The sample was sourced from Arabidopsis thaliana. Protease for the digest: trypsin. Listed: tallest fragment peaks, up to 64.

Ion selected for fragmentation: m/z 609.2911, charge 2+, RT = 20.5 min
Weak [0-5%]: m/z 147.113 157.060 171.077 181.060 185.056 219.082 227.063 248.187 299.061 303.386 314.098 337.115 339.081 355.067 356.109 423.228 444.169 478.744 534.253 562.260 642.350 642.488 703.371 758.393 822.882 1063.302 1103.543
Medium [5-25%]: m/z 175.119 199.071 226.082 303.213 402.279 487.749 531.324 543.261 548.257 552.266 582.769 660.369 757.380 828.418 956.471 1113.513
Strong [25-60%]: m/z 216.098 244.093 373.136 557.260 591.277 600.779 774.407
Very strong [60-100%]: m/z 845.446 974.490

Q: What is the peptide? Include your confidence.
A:
#1 NEEANEEVKR | firm

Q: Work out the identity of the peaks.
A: 175.119 = y1 +R | 303.213 = y2 +K | 402.279 = y3 +V | 531.324 = y4 +E | 660.369 = y5 +E | 774.407 = y6 +N | 845.446 = y7 +A | 423.228 = y7++ | 974.490 = y8 +E | 487.749 = y8++ | 1103.543 = y9 +E | 552.266 = y9++ | 244.093 = b2 +NE | 373.136 = b3 +E | 444.169 = b4 +A | 642.350 = y5-H2O | 757.380 = y6-NH3 | 828.418 = y7-NH3 | 956.471 = y8-H2O | 478.744 = y8-H2O++ | 543.261 = y9-H2O++ | 226.082 = b2-H2O | 227.063 = b2-NH3 | 356.109 = b3-NH3 | 216.098 = a2 | 600.779 = precursor-NH3++

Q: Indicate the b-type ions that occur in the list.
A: b2, b3 and b4.

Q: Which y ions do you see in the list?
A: y1, y2, y3, y4, y5, y6, y7, y8 and y9.

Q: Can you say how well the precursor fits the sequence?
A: The calculated m/z is 609.2915, so the error is -0.6 ppm.